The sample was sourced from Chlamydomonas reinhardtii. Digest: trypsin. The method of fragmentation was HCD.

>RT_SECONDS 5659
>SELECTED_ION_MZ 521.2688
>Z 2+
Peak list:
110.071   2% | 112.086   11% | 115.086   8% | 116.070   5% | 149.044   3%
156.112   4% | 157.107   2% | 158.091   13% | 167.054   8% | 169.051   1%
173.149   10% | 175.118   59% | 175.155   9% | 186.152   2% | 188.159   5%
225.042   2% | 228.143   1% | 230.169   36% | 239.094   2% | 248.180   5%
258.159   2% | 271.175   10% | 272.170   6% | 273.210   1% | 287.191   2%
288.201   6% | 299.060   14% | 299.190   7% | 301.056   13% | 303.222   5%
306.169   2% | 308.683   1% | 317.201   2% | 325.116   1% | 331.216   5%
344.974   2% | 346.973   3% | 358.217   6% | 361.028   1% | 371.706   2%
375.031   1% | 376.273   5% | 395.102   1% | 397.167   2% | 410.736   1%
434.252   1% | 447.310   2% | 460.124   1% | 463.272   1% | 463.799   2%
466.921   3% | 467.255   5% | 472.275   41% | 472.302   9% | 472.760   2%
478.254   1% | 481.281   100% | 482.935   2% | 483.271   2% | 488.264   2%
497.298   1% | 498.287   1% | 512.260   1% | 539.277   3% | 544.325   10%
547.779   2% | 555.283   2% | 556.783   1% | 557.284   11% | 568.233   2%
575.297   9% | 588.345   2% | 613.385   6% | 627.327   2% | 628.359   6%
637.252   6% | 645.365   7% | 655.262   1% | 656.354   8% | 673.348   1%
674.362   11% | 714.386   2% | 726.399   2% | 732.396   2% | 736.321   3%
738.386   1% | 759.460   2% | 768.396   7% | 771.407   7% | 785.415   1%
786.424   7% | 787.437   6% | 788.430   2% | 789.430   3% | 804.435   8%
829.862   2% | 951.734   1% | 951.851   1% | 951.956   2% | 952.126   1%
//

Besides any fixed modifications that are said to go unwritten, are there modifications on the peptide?
Modified: yes (a TMT 6/10/11-plex tag on the N-terminus and phosphorylation on S1).

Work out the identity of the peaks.
112.09 (immonium R-NH3), 157.11 (y(1)-H2O+), 158.09 (y(1)-NH3+), 175.12 (y(1)+), 230.17 (whole tag), 271.18 (y(2)-NH3+), 288.20 (y(2)+), 397.17 (b(1)+), 472.28 (precursor-H3PO4++), 512.26 (precursor-H2O++), 557.28 (b(4)-H3PO4+), 568.23 (b(3)+), 588.35 (y(5)+), 637.25 (b(4)-H2O+), 645.37 (y(6)+), 655.26 (b(4)+), 656.35 (b(5)-H3PO4+), 736.32 (b(5)-H2O+)

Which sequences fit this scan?
[TMT6plex]-S[Phospho]GNSVLR - 98%

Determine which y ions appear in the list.
y1, y2, y5 and y6.

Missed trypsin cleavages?
Zero missed sites.